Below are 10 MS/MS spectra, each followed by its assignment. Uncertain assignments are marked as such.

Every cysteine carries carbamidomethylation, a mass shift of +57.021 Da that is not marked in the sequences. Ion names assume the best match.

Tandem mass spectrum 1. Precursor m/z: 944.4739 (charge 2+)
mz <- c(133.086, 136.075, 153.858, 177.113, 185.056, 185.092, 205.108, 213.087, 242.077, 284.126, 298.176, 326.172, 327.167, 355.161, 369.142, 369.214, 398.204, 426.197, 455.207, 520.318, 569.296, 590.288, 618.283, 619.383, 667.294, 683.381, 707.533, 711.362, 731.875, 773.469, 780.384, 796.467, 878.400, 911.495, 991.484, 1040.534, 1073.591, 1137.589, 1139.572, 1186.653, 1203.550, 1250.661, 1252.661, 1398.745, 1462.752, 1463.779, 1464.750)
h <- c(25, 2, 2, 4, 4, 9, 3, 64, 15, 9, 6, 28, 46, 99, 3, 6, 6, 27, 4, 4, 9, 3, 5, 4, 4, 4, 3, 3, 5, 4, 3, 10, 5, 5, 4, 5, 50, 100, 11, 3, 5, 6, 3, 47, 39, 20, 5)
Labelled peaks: [(520.318, "y4"), (683.381, "y5"), (796.467, "y6"), (911.495, "y7"), (1040.534, "y8"), (1137.589, "y9"), (569.296, "y9++"), (1250.661, "y10"), (1462.752, "y12"), (731.875, "y12++"), (185.056, "b2"), (242.077, "b3"), (355.161, "b4"), (426.197, "b5"), (619.383, "y5-CH4SO"), (1073.591, "y9-CH4SO"), (1398.745, "y12-CH4SO"), (327.167, "a4"), (398.204, "a5"), (185.092, "internal PD-CO"), (213.087, "internal PD"), (284.126, "internal APD"), (326.172, "internal PDL"), (667.294, "internal PDLPED"), (136.075, "immonium Y")]
Putative peptide: SN[Ammonia-loss]GLAPDLPEDLYM[Oxidation]LIK
Estimated probability: 0.75
Alternatives: another sequence or form 0.25
Neutral mass: 1886.933 Da

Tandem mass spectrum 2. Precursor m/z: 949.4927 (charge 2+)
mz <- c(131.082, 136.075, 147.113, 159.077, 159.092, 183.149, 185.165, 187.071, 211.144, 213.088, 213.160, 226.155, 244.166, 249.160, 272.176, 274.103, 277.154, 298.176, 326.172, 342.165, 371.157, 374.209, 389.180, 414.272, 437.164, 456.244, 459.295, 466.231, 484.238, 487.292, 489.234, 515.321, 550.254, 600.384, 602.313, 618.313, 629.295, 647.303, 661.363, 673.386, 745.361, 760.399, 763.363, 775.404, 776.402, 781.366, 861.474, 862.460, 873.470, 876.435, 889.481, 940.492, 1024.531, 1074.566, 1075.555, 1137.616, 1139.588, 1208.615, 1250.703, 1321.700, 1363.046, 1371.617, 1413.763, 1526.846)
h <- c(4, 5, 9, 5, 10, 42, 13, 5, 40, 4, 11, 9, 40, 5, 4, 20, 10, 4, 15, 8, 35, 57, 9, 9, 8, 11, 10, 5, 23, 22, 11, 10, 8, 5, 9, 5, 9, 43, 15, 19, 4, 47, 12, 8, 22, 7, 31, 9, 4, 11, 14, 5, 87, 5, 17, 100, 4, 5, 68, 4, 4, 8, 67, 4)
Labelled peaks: [(147.113, "y1"), (244.166, "y2"), (414.272, "y4"), (515.321, "y5"), (673.386, "y7"), (861.474, "y9"), (1024.531, "y10"), (1137.616, "y11"), (1250.703, "y12"), (1413.763, "y13"), (1526.846, "y14"), (159.077, "b2"), (274.103, "b3"), (371.157, "b4"), (484.238, "b5"), (647.303, "b6"), (873.470, "b8"), (226.155, "y2-H2O"), (466.231, "b5-H2O"), (629.295, "b6-H2O"), (131.082, "a2"), (456.244, "a5"), (940.492, "prec-NH3++"), (183.149, "internal PI-CO"), (187.071, "internal AD"), (211.144, "internal PI"), (213.088, "internal DP"), (249.160, "internal IY-CO"), (277.154, "internal IY"), (326.172, "internal DPI"), (374.209, "internal PIY"), (487.292, "internal PIYI"), (489.234, "internal DPIY"), (136.075, "immonium Y")]
Putative peptide: SADPIYIIYTSGTTGLPK via the M+1 peak
Estimated probability: 0.90
Species: Sordaria macrospora
Neutral mass: 1896.971 Da (M+1 peak)

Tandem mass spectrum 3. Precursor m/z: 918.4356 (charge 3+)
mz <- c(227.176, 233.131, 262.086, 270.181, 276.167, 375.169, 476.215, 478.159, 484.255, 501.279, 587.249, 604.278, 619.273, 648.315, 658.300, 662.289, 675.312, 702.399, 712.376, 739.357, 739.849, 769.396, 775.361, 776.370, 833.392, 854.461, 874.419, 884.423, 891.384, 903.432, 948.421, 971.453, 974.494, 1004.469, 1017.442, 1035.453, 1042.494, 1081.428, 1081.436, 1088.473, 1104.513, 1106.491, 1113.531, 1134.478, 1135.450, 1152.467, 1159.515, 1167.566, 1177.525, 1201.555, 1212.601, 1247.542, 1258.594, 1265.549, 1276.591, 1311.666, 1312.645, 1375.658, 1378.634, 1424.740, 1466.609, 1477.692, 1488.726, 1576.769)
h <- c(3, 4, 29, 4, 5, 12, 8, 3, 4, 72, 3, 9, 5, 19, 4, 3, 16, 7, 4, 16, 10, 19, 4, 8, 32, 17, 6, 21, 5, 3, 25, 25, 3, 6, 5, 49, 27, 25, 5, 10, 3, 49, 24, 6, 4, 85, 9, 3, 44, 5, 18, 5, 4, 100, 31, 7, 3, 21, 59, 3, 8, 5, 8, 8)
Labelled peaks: [(276.167, "y2"), (501.279, "y4"), (648.315, "y5"), (776.370, "y6"), (833.392, "y7"), (948.421, "y8"), (1035.453, "y9"), (1106.491, "y10"), (1177.525, "y11"), (1276.591, "y12"), (1375.658, "y13"), (1004.469, "y19++"), (1081.428, "b11"), (1152.467, "b12"), (1265.549, "b13"), (1378.634, "b14"), (1477.692, "b15"), (1576.769, "b16"), (484.255, "y4-NH3"), (712.376, "y6-CH4SO"), (769.396, "y7-CH4SO"), (884.423, "y8-CH4SO"), (971.453, "y9-CH4SO"), (1017.442, "y9-H2O"), (1042.494, "y10-CH4SO"), (1088.473, "y10-H2O"), (1113.531, "y11-CH4SO"), (1159.515, "y11-H2O"), (1212.601, "y12-CH4SO"), (1258.594, "y12-H2O"), (1311.666, "y13-CH4SO"), (1424.740, "y14-CH4SO"), (1247.542, "b13-H2O"), (227.176, "internal II"), (270.181, "internal VVA")]
Putative peptide: NMITGAASM[Dioxidation]DGAIIVVAASDGQM[Oxidation]PQTR
Estimated probability: 0.70
Alternatives: NM[Dioxidation]ITGAASMDGAIIVVAASDGQM[Oxidation]PQTR 0.15; another sequence or form 0.15
Species: Sordaria macrospora
Neutral mass: 2752.285 Da

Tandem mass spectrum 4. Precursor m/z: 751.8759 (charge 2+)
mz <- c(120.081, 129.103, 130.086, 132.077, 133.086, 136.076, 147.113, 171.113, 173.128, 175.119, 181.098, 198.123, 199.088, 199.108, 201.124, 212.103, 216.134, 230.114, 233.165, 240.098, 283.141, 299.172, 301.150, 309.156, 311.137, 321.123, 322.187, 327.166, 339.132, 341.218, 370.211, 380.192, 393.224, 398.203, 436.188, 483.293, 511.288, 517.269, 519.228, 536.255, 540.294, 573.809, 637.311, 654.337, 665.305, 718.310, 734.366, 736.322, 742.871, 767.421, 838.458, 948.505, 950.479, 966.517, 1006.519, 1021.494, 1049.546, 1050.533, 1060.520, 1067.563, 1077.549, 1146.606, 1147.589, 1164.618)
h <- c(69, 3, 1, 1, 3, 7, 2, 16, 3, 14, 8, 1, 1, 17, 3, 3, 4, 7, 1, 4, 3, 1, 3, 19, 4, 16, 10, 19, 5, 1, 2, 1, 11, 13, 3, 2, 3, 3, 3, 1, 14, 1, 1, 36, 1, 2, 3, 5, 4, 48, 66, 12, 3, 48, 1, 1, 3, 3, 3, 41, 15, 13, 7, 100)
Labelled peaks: [(175.119, "y1"), (322.187, "y2"), (393.224, "y3"), (540.294, "y4"), (654.337, "y5"), (767.421, "y6"), (838.458, "y7"), (966.517, "y8"), (1067.563, "y9"), (1164.618, "y10"), (339.132, "b2"), (436.188, "b3"), (637.311, "y5-NH3"), (1049.546, "y9-H2O"), (1050.533, "y9-NH3"), (1146.606, "y10-H2O"), (1147.589, "y10-NH3"), (573.809, "y10-H2O++"), (321.123, "b2-H2O"), (519.228, "b4-H2O"), (311.137, "a2"), (742.871, "prec-H2O++"), (171.113, "internal PT-CO"), (181.098, "internal PT-H2O"), (199.108, "internal PT"), (212.103, "internal TQ-H2O"), (230.114, "internal TQ"), (283.141, "internal TQA-H2O"), (299.172, "internal ALN"), (301.150, "internal TQA"), (309.156, "internal PTQ-H2O"), (327.166, "internal PTQ"), (398.203, "internal PTQA"), (511.288, "internal PTQAL"), (120.081, "immonium F"), (136.076, "immonium Y")]
Putative peptide: [Formyl]-YFPTQALNFAFR
Estimated probability: 0.85
Alternatives: another sequence or form 0.15
Species: Sordaria macrospora
Neutral mass: 1501.737 Da

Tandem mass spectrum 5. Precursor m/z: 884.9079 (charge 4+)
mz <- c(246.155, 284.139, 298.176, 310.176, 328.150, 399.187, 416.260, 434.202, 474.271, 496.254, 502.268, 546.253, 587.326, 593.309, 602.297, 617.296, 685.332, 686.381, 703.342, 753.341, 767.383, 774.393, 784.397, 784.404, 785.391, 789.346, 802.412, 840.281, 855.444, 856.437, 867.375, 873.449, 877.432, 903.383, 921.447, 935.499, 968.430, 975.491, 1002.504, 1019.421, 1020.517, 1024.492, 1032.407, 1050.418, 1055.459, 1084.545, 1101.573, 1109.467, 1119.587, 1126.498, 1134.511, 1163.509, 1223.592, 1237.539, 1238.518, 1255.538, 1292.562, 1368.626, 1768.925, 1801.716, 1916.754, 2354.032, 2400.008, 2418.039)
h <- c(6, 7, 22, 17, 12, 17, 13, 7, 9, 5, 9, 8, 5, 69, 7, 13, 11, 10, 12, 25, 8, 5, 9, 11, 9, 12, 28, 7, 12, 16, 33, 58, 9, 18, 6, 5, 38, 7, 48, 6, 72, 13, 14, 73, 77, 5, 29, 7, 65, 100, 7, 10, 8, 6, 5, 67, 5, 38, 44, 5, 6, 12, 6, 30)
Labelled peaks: [(310.176, "y2"), (496.254, "y3"), (593.309, "y4"), (753.341, "y5"), (867.375, "y6"), (968.430, "y7"), (1055.459, "y8"), (1126.498, "y9"), (1255.538, "y10"), (1368.626, "y11"), (1916.754, "y16"), (2418.039, "y21"), (434.202, "b4"), (602.297, "b6"), (703.342, "b7"), (802.412, "b8"), (873.449, "b9"), (1020.517, "b10"), (1119.587, "b11"), (1109.467, "y9-NH3"), (1237.539, "y10-H2O"), (1238.518, "y10-NH3"), (2354.032, "y21-CH4SO"), (2400.008, "y21-H2O"), (685.332, "b7-H2O"), (784.397, "b8-H2O"), (785.391, "b8-NH3"), (855.444, "b9-H2O"), (1002.504, "b10-H2O"), (1101.573, "b11-H2O"), (284.139, "internal PW"), (298.176, "internal PIS"), (502.268, "internal PISGF"), (617.296, "internal PISGFN[Deamidated]")]
Putative peptide: VGYNPATVAFVPISGFN[Deamidated]GDNM[Oxidation]LEASTNCPWYK
Estimated probability: 0.85
Alternatives: VGYNPATVAFVPISGFNGDN[Deamidated]M[Oxidation]LEASTNCPWYK 0.10
Species: Sordaria macrospora
Neutral mass: 3535.602 Da

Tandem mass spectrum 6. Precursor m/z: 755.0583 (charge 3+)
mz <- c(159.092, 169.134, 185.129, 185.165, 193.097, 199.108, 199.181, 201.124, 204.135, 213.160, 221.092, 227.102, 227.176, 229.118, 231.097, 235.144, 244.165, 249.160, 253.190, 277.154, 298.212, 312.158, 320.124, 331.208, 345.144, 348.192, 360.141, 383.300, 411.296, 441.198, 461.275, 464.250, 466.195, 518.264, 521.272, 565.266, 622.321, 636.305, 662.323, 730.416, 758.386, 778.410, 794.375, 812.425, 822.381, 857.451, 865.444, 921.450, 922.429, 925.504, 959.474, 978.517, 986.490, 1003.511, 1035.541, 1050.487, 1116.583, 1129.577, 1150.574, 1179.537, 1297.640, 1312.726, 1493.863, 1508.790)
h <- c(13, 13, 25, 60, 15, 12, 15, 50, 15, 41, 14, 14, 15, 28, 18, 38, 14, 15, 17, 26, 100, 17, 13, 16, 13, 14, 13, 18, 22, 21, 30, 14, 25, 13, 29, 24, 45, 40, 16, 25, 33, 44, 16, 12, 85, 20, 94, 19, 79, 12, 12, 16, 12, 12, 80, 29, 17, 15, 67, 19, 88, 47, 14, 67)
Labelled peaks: [(244.165, "y2"), (730.416, "y6"), (959.474, "y8"), (1129.577, "y10"), (185.129, "b2"), (794.375, "b7"), (922.429, "b8"), (518.264, "b9++"), (521.272, "y9-NH3++"), (1116.583, "b10-H2O"), (758.386, "b14-H2O++")]
Putative peptide: AIEHDDIQIVAVNDPFIEPK
Estimated probability: 0.75
Alternatives: another sequence or form 0.25
Neutral mass: 2262.153 Da

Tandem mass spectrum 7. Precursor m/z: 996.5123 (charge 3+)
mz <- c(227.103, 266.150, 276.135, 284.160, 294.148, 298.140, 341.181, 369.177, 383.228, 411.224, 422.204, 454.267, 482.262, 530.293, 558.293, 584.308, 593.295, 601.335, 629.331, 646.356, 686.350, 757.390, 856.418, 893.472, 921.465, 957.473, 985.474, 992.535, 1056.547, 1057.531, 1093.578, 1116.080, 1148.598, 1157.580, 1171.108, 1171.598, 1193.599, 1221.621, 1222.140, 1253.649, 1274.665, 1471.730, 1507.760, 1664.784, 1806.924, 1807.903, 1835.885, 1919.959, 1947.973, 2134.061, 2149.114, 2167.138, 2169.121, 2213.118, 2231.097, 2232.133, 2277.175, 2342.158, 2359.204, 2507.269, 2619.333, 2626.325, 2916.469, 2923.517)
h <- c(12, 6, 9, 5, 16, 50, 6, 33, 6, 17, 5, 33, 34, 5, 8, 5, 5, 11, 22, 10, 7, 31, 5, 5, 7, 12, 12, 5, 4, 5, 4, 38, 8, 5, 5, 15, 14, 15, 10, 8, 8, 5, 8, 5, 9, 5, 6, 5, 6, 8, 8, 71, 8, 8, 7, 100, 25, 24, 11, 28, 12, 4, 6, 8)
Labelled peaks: [(294.148, "y2"), (856.418, "y7"), (957.473, "y8"), (1056.547, "y9"), (1193.599, "y10"), (1507.760, "y14"), (1806.924, "y17"), (1919.959, "y18"), (2134.061, "y20"), (2231.097, "y21"), (1116.080, "y21++"), (2359.204, "y22"), (1253.649, "y23++"), (2619.333, "y24"), (2916.469, "y27"), (298.140, "b3"), (369.177, "b4"), (482.262, "b5"), (629.331, "b6"), (757.390, "b7"), (893.472, "y8-CH4SO"), (2167.138, "y21-CH4SO"), (2213.118, "y21-H2O"), (2342.158, "y22-NH3"), (1171.108, "y22-H2O++"), (1171.598, "y22-NH3++"), (1221.621, "b12-NH3"), (1664.784, "b17-NH3"), (1057.531, "b21-H2O++"), (341.181, "a4"), (454.267, "a5"), (601.335, "a6"), (227.103, "internal PE"), (276.135, "internal FQ"), (411.224, "internal PEAL"), (558.293, "internal PEALF"), (686.350, "internal PEALFQ")]
Putative peptide: APEALFQPS[Formyl]VLGLESGGIHVTTFNSIM[Oxidation]K
Estimated probability: 0.70
Alternatives: APEALFQPSVLGLES[Formyl]GGIHVTTFNSIM[Oxidation]K 0.05; another sequence or form 0.25
Neutral mass: 2986.515 Da

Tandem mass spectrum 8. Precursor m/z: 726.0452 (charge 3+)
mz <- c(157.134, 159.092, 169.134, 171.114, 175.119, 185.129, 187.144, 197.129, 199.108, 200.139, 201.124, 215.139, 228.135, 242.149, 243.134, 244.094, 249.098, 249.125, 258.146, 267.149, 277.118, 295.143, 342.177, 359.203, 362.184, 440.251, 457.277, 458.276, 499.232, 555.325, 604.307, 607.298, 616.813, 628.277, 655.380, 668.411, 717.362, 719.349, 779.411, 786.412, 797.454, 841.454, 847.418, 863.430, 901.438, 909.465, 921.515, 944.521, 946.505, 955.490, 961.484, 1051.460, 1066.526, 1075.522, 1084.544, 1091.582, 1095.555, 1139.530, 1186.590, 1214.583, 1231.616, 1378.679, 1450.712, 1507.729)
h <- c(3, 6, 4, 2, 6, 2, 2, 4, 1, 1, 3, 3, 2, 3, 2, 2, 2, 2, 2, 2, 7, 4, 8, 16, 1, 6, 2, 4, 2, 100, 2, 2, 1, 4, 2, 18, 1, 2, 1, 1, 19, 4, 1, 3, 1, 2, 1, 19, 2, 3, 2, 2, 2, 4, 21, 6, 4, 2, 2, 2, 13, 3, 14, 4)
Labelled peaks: [(175.119, "y1"), (359.203, "y3"), (458.276, "y4"), (555.325, "y5"), (668.411, "y6"), (797.454, "y7"), (944.521, "y8"), (1091.582, "y9"), (457.277, "b4"), (655.380, "b6"), (841.454, "b7"), (955.490, "b8"), (1084.544, "b9"), (1231.616, "b10"), (1378.679, "b11"), (1507.729, "b12"), (342.177, "y3-NH3"), (440.251, "b4-NH3"), (1066.526, "b9-H2O"), (1214.583, "b10-NH3"), (607.298, "b10-H2O++"), (169.134, "internal PV-CO"), (171.114, "internal PT-CO"), (187.144, "internal TL-CO"), (197.129, "internal PV"), (199.108, "internal PT"), (200.139, "internal LN-CO"), (215.139, "internal TL"), (228.135, "internal LN"), (243.134, "internal EL"), (244.094, "internal NE"), (249.125, "internal EF-CO"), (267.149, "internal FF-CO"), (277.118, "internal EF"), (295.143, "internal FF"), (499.232, "internal NPTW"), (628.277, "internal PTWNE"), (159.092, "immonium W")]
Putative peptide: KTLNPTWNEFFELPVPSR via the M+1 peak
Estimated probability: 0.99
Species: Sordaria macrospora
Neutral mass: 2175.114 Da (M+1 peak)

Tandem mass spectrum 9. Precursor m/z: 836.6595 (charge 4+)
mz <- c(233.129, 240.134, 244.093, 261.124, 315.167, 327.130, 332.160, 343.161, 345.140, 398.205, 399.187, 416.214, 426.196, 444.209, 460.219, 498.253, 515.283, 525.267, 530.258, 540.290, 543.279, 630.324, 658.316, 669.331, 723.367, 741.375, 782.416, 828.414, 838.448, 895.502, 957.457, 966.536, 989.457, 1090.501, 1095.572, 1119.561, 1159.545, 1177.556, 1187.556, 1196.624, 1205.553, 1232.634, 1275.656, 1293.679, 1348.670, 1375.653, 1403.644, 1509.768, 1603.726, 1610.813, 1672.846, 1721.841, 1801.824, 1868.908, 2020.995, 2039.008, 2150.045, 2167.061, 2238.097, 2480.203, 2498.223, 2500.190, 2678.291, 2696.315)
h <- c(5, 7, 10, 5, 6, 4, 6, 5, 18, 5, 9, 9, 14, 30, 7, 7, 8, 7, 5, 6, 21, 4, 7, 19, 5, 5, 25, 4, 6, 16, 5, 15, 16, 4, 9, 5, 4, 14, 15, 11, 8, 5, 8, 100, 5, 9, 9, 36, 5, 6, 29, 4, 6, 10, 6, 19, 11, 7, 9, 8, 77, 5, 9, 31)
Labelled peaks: -
Putative peptide: unassigned
Neutral mass: 3342.609 Da

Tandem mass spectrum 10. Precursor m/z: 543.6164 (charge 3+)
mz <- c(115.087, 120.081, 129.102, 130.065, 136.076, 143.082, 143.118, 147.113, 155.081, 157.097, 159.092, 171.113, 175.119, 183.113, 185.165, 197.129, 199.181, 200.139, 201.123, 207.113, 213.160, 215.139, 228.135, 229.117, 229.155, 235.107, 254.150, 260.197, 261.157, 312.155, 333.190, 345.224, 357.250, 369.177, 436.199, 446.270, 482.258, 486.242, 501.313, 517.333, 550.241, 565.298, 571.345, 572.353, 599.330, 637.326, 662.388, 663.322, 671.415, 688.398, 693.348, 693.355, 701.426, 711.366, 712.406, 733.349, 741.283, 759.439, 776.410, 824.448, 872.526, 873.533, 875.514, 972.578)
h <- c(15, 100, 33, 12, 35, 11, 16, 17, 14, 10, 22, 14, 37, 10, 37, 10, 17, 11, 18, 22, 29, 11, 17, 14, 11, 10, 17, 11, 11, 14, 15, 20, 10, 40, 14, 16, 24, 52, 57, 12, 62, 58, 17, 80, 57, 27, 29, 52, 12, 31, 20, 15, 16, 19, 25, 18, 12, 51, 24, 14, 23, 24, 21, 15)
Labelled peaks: [(175.119, "y1"), (345.224, "y3"), (501.313, "y5"), (572.353, "y6"), (671.415, "y7"), (875.514, "y9"), (235.107, "b2"), (207.113, "a2"), (228.135, "internal VAG"), (120.081, "immonium F")]
Putative peptide: SFSGM[Oxidation]NIGFVAGVIGR via the M+1 peak
Estimated probability: 0.90
Species: Sordaria macrospora
Neutral mass: 1627.827 Da (M+1 peak)

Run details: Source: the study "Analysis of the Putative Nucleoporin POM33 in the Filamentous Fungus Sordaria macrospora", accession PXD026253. Organism: Sordaria macrospora. Mycelium grown 3 d in liquid BMM; anti-TagRFP-T immunoprecipitation on Protein G Dynabeads; SDS-PAGE, lanes cut into 4 pieces, tryptic in-gel digestion, C18 StageTips; nanoLC C18 94 min gradient, Q Exactive HF, top10 HCD DDA; MaxQuant LFQ. Cleavage enzyme: trypsin. Data acquired on Q Exactive HF. Multiply charged fragments may be listed at their singly charged m/z, since the data were charge-deconvoluted.